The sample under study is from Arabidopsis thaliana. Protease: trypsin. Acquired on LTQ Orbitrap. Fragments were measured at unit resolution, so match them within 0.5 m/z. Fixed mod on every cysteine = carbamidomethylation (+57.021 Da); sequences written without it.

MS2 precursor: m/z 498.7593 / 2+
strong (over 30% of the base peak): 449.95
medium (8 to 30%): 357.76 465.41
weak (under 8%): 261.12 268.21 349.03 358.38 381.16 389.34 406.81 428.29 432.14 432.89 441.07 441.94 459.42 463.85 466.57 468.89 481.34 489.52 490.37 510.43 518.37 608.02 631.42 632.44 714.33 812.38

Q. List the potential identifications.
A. ALT[Phospho]LEKNK
Probability: 0.99

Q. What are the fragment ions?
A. 268.21 = b3-H3PO4, 357.76 = y6-H3PO4++, 406.81 = y6++, 449.95 = prec-H3PO4++, 631.42 = y5, 632.44 = y5 iso1

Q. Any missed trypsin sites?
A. Number missed: 1, directly after K6.

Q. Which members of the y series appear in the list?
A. y5 and y6.

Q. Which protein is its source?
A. Serine/threonine-protein kinase 52 (CBC2, Q9FGB1), residues 30 to 37.